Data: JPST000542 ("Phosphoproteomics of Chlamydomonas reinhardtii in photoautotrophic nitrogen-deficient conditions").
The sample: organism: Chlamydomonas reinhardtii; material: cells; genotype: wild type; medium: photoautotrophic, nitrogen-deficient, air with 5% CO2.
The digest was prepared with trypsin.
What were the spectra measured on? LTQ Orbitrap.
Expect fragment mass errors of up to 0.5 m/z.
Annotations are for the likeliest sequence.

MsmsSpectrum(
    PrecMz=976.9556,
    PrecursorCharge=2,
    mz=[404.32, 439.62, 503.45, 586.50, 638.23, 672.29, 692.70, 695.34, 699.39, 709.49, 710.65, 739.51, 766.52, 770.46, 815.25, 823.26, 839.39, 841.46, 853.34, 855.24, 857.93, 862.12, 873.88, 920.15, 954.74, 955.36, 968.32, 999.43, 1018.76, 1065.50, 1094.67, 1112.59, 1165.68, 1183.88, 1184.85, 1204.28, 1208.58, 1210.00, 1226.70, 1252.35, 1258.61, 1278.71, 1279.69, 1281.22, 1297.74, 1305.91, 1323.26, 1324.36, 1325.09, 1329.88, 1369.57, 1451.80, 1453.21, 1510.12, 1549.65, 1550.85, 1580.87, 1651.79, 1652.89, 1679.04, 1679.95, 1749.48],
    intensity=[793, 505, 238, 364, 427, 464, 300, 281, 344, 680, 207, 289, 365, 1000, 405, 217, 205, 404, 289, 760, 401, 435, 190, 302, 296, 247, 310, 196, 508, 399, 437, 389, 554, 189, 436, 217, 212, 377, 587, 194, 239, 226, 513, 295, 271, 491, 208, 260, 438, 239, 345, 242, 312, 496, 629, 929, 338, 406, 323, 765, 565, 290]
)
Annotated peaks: y4 404.32, y7 770.46, y8 841.46, y9 954.74, y12 1226.70, y13 1297.74, b14 1112.59, b15 1183.88, y12-18 1208.58, b10-18 709.49, b11-18 766.52, b14-18 1094.67, b15-18 1165.68, b18-98 1451.80, b19-98 1580.87, prec-18(2+) 968.32, b10-18 M+1 710.65
What it could be: {"AAATGAAAAAGSQLAS[Phospho]AQEAGK": "good"}
Modified residues: phosphorylation on S16
Molecular formula: C76H130N25O33P
Mass error: -1.7 ppm
Backbone bonds with an ion: 6 of 21
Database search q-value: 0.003
Order taken from the database: A1-A9, G11-Q13, S16-Q18, E19-K22